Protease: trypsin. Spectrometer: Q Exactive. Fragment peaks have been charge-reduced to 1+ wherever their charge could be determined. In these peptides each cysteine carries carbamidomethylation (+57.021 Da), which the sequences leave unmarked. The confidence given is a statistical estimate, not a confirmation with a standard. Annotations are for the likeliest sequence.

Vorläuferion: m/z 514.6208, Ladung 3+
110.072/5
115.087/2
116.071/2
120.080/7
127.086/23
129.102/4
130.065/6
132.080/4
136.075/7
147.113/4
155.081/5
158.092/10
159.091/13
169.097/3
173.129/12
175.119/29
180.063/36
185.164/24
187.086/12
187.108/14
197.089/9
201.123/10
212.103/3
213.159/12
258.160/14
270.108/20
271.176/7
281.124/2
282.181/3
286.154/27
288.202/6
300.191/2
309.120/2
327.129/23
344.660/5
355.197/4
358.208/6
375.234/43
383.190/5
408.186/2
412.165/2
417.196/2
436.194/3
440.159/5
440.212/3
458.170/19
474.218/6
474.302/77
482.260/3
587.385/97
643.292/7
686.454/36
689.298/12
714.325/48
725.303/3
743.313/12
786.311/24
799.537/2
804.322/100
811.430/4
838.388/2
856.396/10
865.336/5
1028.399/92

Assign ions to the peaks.
- 127.09: internal GP-CO
- 155.08: internal GP
- 158.09: y1-NH3
- 159.09: imm. W
- 169.10: internal VS-H2O
- 173.13: internal SL-CO
- 175.12: y1
- 185.16: internal IV-CO
- 187.11: internal VS
- 201.12: internal SL
- 212.10: internal GPG
- 213.16: internal IV
- 258.16: a2
- 270.11: internal PGD
- 271.18: y2-NH3
- 282.18: internal LVS-H2O
- 286.15: b2
- 288.20: y2
- 300.19: internal LVS
- 327.13: internal GPGD
- 358.21: y3-NH3
- 375.23: y3
- 383.19: internal PGDI
- 417.20: b3
- 474.22: b4
- 474.30: y4
- 482.26: internal PGDIV
- 587.39: y5
- 686.45: y6
- 725.30: b7-H2O
- 743.31: b7
- 799.54: y7
- 838.39: b8-H2O
- 856.40: b8

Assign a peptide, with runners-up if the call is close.
VWMGPGDIVLVSLR [0.99]

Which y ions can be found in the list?
y1, y2, y3, y4, y5, y6 and y7.

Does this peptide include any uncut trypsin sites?
Count: 0.

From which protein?
S1-like domain-containing protein (DASC09_044650, A0AAV5QRG9, Saccharomycopsis crataegensis), residues 69 to 82.